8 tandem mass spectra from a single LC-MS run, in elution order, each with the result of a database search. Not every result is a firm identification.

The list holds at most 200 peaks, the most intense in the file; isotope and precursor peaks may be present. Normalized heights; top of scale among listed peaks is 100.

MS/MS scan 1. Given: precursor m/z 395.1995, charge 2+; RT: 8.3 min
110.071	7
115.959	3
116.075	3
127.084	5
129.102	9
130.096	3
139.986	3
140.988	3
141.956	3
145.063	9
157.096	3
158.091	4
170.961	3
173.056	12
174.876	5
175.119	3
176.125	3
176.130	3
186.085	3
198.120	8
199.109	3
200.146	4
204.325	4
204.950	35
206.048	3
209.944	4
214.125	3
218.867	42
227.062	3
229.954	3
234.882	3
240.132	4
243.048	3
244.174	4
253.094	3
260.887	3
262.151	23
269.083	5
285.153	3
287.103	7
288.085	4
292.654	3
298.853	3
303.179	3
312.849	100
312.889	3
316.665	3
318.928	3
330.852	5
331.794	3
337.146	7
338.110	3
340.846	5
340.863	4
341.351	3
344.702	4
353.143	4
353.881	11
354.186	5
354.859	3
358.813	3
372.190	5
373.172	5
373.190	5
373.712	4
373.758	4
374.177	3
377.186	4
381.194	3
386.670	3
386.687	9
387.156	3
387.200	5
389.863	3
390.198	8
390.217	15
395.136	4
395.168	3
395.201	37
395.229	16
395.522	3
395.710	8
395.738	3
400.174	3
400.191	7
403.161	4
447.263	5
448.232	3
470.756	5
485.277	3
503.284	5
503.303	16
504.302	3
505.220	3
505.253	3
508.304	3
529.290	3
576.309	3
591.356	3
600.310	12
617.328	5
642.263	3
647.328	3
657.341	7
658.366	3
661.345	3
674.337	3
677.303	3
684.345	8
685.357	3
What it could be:
1) DGNLQSR (55%)
2) something else (45%)
Matched peaks: 395.201 (parent++), 262.151 (y2), 503.303 (y4), 390.217 (y3), 173.056 (b2), 600.310 (y5-NH3), 145.063 (a2), 386.687 (parent-NH3++), 287.103 (b3), 400.191 (b4), 657.341 (y6-NH3), 269.083 (b3-H2O), 372.190 (a4), 373.190 (y3-NH3), 617.328 (y5), 158.091 (y1-NH3), 175.119 (y1), 485.277 (y4-H2O), 504.302 (y4 iso1)

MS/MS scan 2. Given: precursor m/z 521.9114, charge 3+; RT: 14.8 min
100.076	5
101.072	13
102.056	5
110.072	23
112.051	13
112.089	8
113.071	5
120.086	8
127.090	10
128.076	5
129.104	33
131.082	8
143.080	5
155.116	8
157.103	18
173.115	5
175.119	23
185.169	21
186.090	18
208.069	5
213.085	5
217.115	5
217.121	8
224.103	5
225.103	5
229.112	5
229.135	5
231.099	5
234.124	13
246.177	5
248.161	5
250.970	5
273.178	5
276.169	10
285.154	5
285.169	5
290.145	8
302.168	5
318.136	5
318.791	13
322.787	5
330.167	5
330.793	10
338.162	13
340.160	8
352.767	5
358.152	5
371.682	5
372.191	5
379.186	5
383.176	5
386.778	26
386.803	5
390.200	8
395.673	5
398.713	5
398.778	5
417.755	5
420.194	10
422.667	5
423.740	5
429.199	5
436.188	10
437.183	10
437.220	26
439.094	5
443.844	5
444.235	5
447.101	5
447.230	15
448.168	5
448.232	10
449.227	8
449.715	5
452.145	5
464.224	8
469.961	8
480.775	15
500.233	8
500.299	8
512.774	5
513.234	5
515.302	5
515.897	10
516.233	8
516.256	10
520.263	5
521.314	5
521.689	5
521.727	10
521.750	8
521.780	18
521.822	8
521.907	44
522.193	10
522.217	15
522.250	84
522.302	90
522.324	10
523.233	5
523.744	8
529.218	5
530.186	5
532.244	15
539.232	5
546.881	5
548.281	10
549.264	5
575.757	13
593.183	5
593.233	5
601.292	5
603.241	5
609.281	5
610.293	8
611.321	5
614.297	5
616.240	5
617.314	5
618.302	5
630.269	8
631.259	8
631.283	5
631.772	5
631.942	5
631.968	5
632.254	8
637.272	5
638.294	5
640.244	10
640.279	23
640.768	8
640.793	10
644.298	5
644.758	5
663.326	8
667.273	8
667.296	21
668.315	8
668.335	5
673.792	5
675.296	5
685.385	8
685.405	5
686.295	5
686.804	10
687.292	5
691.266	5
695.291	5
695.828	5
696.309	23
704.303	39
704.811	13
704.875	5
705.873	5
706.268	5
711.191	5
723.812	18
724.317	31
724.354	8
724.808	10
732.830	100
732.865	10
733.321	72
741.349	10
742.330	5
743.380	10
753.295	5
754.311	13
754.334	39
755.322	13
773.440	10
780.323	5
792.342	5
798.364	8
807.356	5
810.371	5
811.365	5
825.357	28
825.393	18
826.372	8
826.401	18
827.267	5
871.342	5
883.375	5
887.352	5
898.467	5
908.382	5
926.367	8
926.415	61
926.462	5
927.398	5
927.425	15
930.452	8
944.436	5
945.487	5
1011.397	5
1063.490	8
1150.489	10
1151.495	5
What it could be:
1) VGQESHTASTEFDR (99%)
Modifications: none
Error: +10.4 ppm
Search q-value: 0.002
Matched peaks: 732.830 (y13++), 926.415 (y8), 521.907 (parent+++), 704.303 (y12++), 754.334 (y6), 129.104 (a2), 724.317 (y13-NH3++), 825.357 (y7), 437.220 (y3), 110.072 (imm H), 175.119 (y1), 640.279 (y11++), 667.296 (y5), 723.812 (y13-H2O++), 532.244 (y9++), 927.425 (y8 iso1), 101.072 (imm Q), 575.757 (y10++), 704.811 (y12++ iso1), 420.194 (y3-NH3), 515.897 (parent-H2O+++), 1150.489 (y10), 290.145 (y2), 516.233 (parent-H2O+++ iso1), 610.293 (a6), 1063.490 (y9), 285.154 (b3), 631.283 (y11-H2O++), 631.772 (y11-NH3++), 638.294 (b6), 686.295 (b13-H2O++), 695.291 (b13++), 807.356 (y7-H2O), 810.371 (b8), 1151.495 (y10 iso1)

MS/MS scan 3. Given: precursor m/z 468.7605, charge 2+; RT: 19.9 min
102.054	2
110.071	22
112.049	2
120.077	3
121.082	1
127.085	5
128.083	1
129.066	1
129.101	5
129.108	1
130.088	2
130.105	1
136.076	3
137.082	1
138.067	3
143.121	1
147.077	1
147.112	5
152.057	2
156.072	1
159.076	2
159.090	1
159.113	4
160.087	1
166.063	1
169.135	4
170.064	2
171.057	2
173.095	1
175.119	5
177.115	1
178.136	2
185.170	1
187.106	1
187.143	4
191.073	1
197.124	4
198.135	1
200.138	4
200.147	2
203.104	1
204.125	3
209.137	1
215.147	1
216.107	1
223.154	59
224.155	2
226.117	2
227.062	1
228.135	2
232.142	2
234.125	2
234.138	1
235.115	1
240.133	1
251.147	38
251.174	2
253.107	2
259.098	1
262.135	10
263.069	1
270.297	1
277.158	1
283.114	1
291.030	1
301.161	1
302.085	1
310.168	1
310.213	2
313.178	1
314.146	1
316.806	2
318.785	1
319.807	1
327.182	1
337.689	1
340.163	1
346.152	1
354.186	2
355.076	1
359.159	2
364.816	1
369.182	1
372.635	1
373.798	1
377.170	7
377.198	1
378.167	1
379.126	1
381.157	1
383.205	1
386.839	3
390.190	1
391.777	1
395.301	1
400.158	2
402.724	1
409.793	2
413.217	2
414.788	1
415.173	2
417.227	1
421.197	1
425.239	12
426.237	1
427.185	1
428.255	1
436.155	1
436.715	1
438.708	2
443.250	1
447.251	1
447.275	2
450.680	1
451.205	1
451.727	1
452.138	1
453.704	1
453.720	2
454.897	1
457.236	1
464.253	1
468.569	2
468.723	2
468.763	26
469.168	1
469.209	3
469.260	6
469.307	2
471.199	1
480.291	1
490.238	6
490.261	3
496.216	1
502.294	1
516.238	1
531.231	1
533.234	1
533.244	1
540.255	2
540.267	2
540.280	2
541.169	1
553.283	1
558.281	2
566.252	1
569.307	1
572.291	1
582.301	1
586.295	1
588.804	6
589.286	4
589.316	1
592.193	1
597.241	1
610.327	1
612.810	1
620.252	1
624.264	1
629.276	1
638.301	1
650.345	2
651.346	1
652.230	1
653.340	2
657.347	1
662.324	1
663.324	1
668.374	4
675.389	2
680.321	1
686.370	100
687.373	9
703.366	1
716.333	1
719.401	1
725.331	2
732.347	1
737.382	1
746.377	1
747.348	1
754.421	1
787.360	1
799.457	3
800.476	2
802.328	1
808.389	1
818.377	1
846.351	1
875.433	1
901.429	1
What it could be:
1) HIPVIDDK (60%)
2) something else (40%)
Matched peaks: 686.370 (y6), 223.154 (a2), 251.147 (b2), 468.763 (parent++), 110.071 (imm H), 425.239 (PVID internal), 262.135 (y2), 687.373 (y6 iso1), 377.170 (y3), 469.260 (parent++ iso1), 129.101 (y1-H2O), 147.112 (y1), 668.374 (y6-H2O), 799.457 (y7), 130.088 (y1-NH3), 540.267 (PVIDD internal), 675.389 (b6), 224.155 (a2 iso1), 310.213 (IPV internal), 359.159 (y3-H2O), 447.275 (b4), 130.105 (y1-H2O iso1), 572.291 (y5-NH3), 589.316 (y5)

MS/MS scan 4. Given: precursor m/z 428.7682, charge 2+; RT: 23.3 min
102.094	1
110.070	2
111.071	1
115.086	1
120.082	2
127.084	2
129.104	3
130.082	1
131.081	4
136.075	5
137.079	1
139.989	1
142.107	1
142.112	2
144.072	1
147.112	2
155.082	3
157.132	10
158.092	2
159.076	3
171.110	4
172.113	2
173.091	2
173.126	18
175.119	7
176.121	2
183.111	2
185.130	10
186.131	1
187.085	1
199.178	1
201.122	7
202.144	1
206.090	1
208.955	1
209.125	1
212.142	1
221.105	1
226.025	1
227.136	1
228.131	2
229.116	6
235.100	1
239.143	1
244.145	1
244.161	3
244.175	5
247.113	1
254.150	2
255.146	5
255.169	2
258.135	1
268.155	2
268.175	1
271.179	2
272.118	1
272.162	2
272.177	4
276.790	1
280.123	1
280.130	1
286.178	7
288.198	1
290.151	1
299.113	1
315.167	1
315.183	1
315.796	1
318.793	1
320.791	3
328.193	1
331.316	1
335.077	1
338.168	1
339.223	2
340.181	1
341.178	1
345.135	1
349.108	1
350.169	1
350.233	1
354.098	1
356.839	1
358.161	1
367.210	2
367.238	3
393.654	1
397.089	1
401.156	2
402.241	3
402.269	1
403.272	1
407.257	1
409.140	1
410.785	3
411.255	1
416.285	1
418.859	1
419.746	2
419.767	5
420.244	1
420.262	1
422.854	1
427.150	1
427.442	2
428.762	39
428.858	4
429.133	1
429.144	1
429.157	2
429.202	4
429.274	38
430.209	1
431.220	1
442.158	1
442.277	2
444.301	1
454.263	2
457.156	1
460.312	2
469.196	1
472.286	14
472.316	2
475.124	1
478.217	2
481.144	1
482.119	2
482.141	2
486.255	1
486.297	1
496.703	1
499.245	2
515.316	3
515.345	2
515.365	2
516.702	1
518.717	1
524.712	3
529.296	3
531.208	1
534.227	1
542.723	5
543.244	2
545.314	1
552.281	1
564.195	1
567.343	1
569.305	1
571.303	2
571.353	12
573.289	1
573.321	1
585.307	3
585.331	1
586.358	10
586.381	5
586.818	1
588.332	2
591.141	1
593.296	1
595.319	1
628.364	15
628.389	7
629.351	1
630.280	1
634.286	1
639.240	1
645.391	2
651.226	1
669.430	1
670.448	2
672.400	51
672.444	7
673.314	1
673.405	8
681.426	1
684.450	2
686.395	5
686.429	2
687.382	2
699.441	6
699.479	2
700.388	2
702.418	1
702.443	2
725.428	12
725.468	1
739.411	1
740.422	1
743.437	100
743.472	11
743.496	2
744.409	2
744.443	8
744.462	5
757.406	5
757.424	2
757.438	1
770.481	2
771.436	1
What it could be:
1) SLAISLPR (40%)
2) LASIPTVR (10%)
3) something else (50%)
Another sequence also explains some of the peaks.
Matched peaks, taking the likeliest candidate: 173.126 (a2), 472.286 (b5), 175.119 (y1), 201.122 (b2), 255.146 (y2-NH3), 419.767 (parent-H2O++), 272.177 (y2), 367.238 (b4-H2O), 176.121 (y1 iso1), 454.263 (b5-H2O), 158.092 (y1-NH3), 183.111 (b2-H2O), 228.131 (y4-NH3++), 254.150 (b3-H2O), 272.162 (b3), 420.262 (parent-NH3++), 567.343 (b6-H2O)

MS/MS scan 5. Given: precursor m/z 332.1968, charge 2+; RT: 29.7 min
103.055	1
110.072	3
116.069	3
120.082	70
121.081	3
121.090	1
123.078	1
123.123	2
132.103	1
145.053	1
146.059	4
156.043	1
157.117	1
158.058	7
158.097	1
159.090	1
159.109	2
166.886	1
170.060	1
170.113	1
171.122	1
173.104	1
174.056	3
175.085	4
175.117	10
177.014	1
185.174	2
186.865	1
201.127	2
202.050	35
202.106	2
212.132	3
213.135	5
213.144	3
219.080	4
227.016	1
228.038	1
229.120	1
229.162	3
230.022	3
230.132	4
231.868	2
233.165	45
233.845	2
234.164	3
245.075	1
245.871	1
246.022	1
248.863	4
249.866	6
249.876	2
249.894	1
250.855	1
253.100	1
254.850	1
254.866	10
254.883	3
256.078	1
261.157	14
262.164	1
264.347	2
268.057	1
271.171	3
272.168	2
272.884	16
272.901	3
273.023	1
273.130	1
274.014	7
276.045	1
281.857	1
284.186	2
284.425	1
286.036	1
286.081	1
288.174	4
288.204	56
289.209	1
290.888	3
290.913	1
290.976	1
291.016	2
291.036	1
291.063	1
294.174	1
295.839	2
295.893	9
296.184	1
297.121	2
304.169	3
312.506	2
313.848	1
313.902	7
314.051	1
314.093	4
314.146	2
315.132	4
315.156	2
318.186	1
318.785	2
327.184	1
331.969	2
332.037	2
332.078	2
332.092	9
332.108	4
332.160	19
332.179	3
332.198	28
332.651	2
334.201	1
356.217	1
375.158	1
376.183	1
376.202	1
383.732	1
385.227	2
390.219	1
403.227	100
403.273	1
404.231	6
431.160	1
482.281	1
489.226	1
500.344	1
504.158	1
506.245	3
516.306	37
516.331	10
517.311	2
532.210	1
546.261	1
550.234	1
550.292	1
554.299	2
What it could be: unassigned

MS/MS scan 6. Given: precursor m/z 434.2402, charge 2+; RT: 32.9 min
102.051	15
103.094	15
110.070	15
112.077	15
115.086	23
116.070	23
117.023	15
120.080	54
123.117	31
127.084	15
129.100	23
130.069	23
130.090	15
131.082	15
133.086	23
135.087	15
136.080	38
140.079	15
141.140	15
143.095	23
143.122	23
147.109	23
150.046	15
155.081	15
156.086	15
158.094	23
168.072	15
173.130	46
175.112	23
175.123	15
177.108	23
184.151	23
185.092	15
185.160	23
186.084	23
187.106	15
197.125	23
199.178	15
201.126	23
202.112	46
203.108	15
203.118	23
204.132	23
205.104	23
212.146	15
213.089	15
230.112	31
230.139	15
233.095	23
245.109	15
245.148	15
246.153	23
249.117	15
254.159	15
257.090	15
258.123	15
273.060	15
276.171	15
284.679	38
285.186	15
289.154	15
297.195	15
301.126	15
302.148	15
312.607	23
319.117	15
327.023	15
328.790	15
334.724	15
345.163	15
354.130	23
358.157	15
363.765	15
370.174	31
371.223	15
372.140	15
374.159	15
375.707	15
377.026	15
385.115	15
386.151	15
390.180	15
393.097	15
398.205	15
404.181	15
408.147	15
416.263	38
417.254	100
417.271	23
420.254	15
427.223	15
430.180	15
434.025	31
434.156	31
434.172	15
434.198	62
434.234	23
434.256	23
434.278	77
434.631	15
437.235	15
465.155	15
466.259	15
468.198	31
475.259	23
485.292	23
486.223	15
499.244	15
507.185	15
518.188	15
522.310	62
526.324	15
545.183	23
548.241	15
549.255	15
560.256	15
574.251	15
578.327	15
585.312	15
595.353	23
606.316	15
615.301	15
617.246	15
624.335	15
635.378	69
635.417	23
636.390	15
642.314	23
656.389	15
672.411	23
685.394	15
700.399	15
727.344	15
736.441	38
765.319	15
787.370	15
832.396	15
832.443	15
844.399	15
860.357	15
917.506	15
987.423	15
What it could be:
1) MTLYLAR (50%)
2) something else (50%)
Matched peaks: 635.378 (y5), 522.310 (y4), 736.441 (y6), 158.094 (y1-NH3), 205.104 (a2), 233.095 (b2), 246.153 (y2)

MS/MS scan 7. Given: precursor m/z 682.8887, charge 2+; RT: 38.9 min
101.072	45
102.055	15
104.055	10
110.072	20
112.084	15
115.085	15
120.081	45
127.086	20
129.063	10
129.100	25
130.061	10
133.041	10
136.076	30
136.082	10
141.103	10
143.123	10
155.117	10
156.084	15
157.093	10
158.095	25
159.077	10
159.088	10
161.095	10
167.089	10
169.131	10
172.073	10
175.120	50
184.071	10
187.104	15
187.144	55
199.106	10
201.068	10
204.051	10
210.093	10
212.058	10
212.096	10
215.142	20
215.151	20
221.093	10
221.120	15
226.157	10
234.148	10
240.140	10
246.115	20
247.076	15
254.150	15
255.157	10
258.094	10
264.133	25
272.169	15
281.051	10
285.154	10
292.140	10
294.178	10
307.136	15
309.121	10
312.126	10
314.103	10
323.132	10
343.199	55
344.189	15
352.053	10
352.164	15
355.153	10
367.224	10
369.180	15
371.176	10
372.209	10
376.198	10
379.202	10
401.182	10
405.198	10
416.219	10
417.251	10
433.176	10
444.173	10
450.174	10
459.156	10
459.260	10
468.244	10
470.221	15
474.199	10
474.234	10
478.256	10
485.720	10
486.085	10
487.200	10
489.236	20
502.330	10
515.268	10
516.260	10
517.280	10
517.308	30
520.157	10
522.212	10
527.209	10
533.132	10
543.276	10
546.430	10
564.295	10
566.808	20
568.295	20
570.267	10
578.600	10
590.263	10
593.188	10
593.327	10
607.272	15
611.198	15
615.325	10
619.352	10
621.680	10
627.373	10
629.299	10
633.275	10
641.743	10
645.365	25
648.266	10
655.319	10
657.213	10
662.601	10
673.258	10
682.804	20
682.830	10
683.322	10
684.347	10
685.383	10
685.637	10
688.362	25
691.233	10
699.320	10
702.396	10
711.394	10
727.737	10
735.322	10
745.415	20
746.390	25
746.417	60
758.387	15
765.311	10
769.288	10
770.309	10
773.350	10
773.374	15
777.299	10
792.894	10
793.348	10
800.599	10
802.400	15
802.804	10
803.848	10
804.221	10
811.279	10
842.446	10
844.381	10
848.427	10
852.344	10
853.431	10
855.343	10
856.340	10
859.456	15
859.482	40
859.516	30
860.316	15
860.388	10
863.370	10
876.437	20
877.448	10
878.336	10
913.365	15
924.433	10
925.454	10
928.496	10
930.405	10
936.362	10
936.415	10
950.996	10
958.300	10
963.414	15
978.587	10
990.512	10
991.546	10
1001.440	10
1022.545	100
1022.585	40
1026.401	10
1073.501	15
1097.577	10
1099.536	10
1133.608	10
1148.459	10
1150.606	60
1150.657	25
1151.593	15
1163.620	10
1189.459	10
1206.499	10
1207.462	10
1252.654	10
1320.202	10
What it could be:
1) TLQYITQITQR (80%)
2) something else (20%)
Matched peaks: 1022.545 (y8), 746.417 (y6), 1150.606 (y9), 187.144 (a2), 343.199 (b3), 175.120 (y1), 101.072 (imm Q), 136.076 (imm Y), 517.308 (y4), 859.516 (y7), 158.095 (y1-NH3), 645.365 (y5), 215.142 (b2), 489.236 (b4-NH3), 566.808 (y9-H2O++), 619.352 (b5), 702.396 (b6-H2O), 1133.608 (y9-NH3)

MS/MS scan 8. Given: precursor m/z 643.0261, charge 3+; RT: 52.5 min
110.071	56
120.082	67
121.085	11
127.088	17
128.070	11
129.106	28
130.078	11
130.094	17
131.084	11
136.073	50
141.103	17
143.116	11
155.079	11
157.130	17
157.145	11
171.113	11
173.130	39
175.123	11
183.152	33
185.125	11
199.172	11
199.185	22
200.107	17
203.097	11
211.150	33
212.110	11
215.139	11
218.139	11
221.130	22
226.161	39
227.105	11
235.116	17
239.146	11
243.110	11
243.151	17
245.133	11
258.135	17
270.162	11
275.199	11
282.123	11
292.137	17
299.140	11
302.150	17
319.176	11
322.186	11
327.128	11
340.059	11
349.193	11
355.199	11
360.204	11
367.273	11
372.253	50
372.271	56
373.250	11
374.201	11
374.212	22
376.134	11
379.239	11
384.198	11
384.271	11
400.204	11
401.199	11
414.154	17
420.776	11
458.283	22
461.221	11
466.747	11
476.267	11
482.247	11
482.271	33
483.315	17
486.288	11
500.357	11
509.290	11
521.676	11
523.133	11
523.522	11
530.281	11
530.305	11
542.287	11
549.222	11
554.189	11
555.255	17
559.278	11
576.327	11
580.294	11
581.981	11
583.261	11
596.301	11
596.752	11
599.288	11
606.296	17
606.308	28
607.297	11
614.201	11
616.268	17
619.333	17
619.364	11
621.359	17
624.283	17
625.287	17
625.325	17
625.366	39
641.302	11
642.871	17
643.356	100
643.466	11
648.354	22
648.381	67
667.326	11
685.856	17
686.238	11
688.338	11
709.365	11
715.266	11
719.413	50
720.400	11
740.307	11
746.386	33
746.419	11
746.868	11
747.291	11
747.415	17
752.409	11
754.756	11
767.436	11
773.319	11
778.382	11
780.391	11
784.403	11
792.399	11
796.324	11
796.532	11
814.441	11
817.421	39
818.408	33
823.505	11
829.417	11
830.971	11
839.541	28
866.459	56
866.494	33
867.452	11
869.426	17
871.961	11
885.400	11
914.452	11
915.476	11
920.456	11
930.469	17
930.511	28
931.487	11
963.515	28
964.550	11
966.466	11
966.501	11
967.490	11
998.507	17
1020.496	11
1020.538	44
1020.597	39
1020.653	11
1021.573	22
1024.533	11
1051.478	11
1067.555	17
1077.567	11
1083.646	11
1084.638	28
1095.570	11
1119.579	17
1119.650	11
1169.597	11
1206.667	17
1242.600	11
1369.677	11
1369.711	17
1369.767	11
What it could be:
1) LAPLYYSVGPFAFEPKK (70%)
2) something else (30%)
Matched peaks: 120.082 (imm F), 648.381 (y5), 136.073 (imm Y), 372.253 (y3), 719.413 (y6), 1020.538 (y9), 482.271 (y8++), 866.494 (y7), 963.515 (y8), 157.130 (a2), 302.150 (GPF internal), 1206.667 (y11), 1369.711 (y12), 121.085 (imm F iso1), 185.125 (b2), 355.199 (EPK internal), 360.204 (y6++), 814.441 (y14-H2O++), 871.961 (y15++)

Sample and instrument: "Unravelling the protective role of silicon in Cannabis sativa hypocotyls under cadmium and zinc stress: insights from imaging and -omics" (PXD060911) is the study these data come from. This one is from Cannabis sativa. About 50 mg hypocotyl lysed (PreOmics iST), homogenized, sequentially extracted into 3 cell wall protein fractions, Bradford quantified, 50 µg digested (iST); nanoLC (Eksigent NanoLC-425) coupled to TripleTOF 6600+. Experimental condition: material: hypocotyl; treatment: cadmium + silicon. The protease used was trypsin. For these measurements the instrument was TripleTOF 6600 and fragmentation was done by CID.